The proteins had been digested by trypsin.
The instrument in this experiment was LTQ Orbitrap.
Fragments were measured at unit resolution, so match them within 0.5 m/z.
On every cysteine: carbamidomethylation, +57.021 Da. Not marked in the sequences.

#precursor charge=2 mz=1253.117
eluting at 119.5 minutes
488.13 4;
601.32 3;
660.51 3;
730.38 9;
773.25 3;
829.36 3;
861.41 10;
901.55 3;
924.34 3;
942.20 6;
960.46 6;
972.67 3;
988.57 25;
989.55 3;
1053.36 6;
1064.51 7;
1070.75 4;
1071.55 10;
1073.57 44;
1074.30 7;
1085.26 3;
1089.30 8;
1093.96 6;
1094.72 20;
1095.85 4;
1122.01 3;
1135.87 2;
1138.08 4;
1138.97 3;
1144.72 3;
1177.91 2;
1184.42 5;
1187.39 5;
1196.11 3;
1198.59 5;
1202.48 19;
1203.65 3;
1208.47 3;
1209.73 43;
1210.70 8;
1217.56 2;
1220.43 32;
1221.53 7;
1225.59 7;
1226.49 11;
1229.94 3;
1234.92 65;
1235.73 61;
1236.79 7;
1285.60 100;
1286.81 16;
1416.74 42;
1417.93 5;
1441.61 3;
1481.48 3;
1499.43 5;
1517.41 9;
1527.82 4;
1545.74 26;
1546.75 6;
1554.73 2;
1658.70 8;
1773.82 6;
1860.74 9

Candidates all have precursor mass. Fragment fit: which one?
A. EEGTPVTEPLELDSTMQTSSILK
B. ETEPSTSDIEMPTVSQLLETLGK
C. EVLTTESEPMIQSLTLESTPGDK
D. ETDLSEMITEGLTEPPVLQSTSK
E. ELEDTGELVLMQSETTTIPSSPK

B, sequence ETEPSTSDIEMPTVSQLLETLGK. b and y ions matched in the spectrum: 3 for A, 16 for B, 1 for C, 2 for D and 1 for E.

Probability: 99%
Peak labels:
b8-H2O 829.36
y8 901.55
b9-H2O 942.20
b9 960.46
y9 988.57
y9 M+1 989.55
b10-H2O 1071.55
y20++ 1073.57
b10 1089.30
y21++ 1138.08
b11-H2O 1202.48
b11-H2O M+1 1203.65
b11 1220.43
b11 M+1 1221.53
y12 1285.60
y13 1416.74
y13 M+1 1417.93
b14-H2O 1499.43
b14 1517.41
y14-H2O 1527.82
y14 1545.74
y14 M+1 1546.75
y15 1658.70
y16 1773.82
y17 1860.74